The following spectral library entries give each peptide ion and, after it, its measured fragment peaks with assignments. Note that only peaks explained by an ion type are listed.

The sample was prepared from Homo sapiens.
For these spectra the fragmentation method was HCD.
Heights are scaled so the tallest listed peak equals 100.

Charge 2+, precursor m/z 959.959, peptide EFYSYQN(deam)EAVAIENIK
136.0756:100 [immonium Y]
147.1127:11 [y1]
223.1075:14 [int YS-CO]
233.0916:13 [int YS-H2O]
242.1487:7 [int AVA]
244.0923:22 [int QN(deam)]
249.1233:75 [a2]
251.1022:24 [int YS]
259.1085:10 [b2-H2O]
260.1976:8 [y2]
277.1177:73 [b2]
300.1550:13 [int EAV]
374.2394:37 [y3]
422.1685:12 [b3-H2O]
428.2142:8 [int AIEN]
440.1801:24 [b3]
503.2815:63 [y4]
509.2036:37 [b4-H2O]
616.3671:30 [y5]
687.4056:88 [y6]
786.4722:40 [y7]
857.5171:42 [y8]
986.5466:30 [y9]
1101.5754:70 [y10]
1212.6184:34 [y11-NH3]
1229.6296:52 [y11]
1392.6909:25 [y12]
1393.7063:39 [y12 M+1]
1479.7422:43 [y13]
Confidence in the match: firm, 99%

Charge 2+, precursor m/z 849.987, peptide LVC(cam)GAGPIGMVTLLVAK
129.1024:10 [y1-H2O]
133.0432:46 [immonium C(cam)]
147.1129:13 [y1]
185.1649:46 [a2]
201.1235:9 [y2-NH3]
213.1600:24 [b2]
218.0595:32 [int C(cam)G]
218.1499:30 [y2]
289.0966:79 [int C(cam)GA]
317.2186:22 [y3]
346.1179:27 [int C(cam)GAG]
373.1900:22 [b3]
388.1648:11 [int VC(cam)GA]
430.3029:15 [y4]
473.2548:15 [a5]
498.2740:9 [int PIGMV]
501.2499:9 [b5]
543.3858:10 [y5]
571.3535:14 [y11²⁺]
644.4340:24 [y6]
734.9037:11 [y15-H2O²⁺]
743.5051:18 [y7]
743.9078:21 [y15²⁺]
874.5449:14 [y8]
931.5651:87 [y9]
1044.6514:10 [y10]
1141.7008:92 [y11]
1198.7236:100 [y12]
1269.7588:19 [y13]
1326.7810:46 [y14]
1486.8118:22 [y15]
Confidence in the match: firm, 99%

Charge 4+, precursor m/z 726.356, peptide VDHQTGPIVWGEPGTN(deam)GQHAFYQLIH
102.0553:5 [immonium E]
110.0717:29 [immonium H]
120.0811:27 [immonium F]
136.0757:13 [immonium Y]
155.0814:5 [int GP]
156.0768:100 [y1]
159.0770:7 [int TG]
159.0916:90 [immonium W]
242.1499:19 [int QL]
244.1080:17 [int WG]
256.1293:5 [int TGP]
269.1606:20 [y2]
368.1758:9 [b7²⁺]
371.1558:12 [int PGTN(deam)]
373.1505:15 [int WGE]
410.7194:22 [y6²⁺]
480.2177:15 [b4]
528.5892:21 [y14³⁺]
607.3145:5 [y10²⁺]
620.2773:8 [b6-H2O]
638.2875:22 [b6]
664.8188:12 [y11²⁺]
715.3483:5 [y12²⁺]
783.3801:15 [y14-H2O²⁺]
783.8696:10 [y14-NH3²⁺]
792.3833:87 [y14²⁺]
820.4263:18 [y6]
831.4132:9 [b8-NH3]
847.8963:10 [y15-H2O²⁺]
848.4247:44 [b8]
885.4075:16 [y16²⁺]
885.9125:24 [y16²⁺ M+1]
919.4905:9 [a9]
947.4948:57 [b9]
978.4490:13 [y17²⁺]
1213.5990:8 [y10]
1319.6252:9 [b12]
Confidence in the match: firm, 98%